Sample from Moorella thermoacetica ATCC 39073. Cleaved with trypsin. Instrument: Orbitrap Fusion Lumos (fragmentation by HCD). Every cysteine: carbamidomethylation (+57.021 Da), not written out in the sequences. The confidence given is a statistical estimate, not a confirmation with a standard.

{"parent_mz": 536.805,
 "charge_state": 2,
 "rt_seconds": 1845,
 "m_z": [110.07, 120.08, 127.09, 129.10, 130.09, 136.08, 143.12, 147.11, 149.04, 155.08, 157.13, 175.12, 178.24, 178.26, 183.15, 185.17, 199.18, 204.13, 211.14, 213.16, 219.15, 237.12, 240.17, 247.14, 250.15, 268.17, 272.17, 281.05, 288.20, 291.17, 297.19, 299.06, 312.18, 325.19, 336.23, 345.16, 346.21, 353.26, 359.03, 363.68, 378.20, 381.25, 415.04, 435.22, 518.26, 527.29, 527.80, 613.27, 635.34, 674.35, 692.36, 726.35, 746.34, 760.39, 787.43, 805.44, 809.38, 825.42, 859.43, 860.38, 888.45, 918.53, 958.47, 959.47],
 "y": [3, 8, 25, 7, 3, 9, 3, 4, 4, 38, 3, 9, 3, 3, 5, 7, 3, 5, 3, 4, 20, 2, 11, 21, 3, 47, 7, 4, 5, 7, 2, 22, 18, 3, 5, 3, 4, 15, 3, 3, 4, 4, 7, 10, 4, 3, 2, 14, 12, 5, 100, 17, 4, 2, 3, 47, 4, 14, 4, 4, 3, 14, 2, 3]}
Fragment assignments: [(147.11, "y1 +K"), (204.13, "y2 +G"), (291.17, "y3 +S"), (378.20, "y4 +S"), (435.22, "y5 +G"), (635.34, "y7 +VT"), (692.36, "y8 +G"), (805.44, "y9 +I"), (918.53, "y10 +L"), (155.08, "b2 +GP"), (268.17, "b3 +L"), (381.25, "b4 +I"), (129.10, "y1-18"), (130.09, "y1-17"), (518.26, "y6-18"), (674.35, "y8-18"), (787.43, "y9-18"), (250.15, "b3-18"), (127.09, "a2"), (240.17, "a3"), (353.26, "a4"), (527.80, "precursor-18^2"), (183.15, "int(PL-28)"), (211.14, "int(PL)")]
Possible identities:
1. GPLIGVTGSSGK, 99%
Calculated monoisotopic mass: 1071.5924 Da
Explained intensity: 59%